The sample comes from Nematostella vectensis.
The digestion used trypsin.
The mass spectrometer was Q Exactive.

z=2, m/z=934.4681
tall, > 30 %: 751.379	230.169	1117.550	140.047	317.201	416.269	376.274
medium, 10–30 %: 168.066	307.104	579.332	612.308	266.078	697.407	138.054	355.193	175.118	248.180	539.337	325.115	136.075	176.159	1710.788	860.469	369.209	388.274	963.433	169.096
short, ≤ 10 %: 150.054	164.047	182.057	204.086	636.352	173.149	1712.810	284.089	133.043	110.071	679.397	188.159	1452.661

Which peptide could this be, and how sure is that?
[+229.1629]-SVYGDPC[+57.0215]YGTYK[+229.1629] (99%)

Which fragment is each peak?
133.043 Imm-C(cam), 136.075 Imm-Y, 230.169 tag ion, 317.201 b1, 376.274 y1, 388.274 a2, 416.269 b2, 539.337 y2, 579.332 b3, 636.352 b4, 679.397 y4-H2O, 697.407 y4, 751.379 b5, 860.469 y5, 1117.550 y7, 1452.661 y10

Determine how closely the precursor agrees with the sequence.
The deviation from the calculated m/z of 934.4687 is -0.6 ppm.

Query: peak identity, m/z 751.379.
The peak at m/z 751.379 is the ion b5, which here means the first 5 residues (SVYGD), charge 1+.

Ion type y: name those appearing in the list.
y1, y2, y4, y5, y7 and y10.